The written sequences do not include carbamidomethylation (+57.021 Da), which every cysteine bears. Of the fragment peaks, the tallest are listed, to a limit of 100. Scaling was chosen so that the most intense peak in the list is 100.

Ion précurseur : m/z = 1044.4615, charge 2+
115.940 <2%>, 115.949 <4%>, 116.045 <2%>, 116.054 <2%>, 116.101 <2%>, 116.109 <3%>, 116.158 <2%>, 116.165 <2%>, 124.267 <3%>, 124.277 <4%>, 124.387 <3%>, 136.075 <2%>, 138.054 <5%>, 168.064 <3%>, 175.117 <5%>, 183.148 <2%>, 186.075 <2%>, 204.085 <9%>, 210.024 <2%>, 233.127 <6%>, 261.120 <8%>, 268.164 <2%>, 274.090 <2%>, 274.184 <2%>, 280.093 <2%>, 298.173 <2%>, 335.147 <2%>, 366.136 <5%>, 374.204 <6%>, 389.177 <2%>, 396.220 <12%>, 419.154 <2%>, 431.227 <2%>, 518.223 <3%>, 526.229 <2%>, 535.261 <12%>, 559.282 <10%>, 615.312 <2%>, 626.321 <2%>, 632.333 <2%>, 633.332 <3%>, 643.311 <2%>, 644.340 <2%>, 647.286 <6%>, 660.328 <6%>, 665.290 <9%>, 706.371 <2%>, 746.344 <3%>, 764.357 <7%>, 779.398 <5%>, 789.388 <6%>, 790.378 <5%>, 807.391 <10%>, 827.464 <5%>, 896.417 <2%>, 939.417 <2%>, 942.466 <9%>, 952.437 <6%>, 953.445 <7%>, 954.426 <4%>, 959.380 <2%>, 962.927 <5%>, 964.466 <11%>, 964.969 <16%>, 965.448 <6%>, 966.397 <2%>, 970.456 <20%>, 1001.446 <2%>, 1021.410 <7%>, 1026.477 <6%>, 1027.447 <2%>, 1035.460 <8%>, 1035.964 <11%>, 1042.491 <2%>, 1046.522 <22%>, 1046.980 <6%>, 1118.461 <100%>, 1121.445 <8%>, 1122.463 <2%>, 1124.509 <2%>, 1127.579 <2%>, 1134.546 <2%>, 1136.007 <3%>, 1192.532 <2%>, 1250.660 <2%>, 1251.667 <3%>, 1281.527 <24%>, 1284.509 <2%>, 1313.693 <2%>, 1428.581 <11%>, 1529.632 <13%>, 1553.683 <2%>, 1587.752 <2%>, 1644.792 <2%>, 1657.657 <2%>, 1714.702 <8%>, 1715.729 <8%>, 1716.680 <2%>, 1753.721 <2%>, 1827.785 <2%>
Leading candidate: YPLGQTFYPGPGCDSLCR
Estimated confidence: 99%
Modified residues: only the fixed ones
Chemical formula: C92H134N24O28S2
Calculated mass: 2086.9241 Da
Bonds covered: 12 of 17
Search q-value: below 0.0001
Neutral mass: 2086.908 Da
Residues the ladder does not order: G10-D14, S15-L16
Annotated peaks: 136.075 -> imm Y; 175.117 -> y1; 233.127 -> a2; 261.120 -> b2; 268.164 -> PLG internal; 335.147 -> y2; 374.204 -> b3; 396.220 -> PLGQ internal; 431.227 -> b4; 535.261 -> y4; 559.282 -> b5; 632.333 -> a6; 643.311 -> b6-NH3; 660.328 -> b6; 779.398 -> a7; 789.388 -> b7-H2O; 790.378 -> b7-NH3; 807.391 -> b7; 942.466 -> a8; 952.437 -> b8-H2O; 954.426 -> y17-NH3^2+; 962.927 -> y17^2+; 970.456 -> b8; 1021.410 -> y9; 1035.460 -> parent-H2O^2+; 1035.964 -> parent-H2O^2+ isotope; 1118.461 -> y10; 1281.527 -> y11; 1428.581 -> y12; 1529.632 -> y13; 1714.702 -> y15; 1827.785 -> y16

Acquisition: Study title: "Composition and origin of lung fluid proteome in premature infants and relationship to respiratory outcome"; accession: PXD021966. The sample was sourced from Homo sapiens. Sample conditions: material: tracheal aspirate; clinical group: intubated premature infant with lung injury. The digestion used trypsin. Fragmentation by HCD; spectra measured on Q Exactive.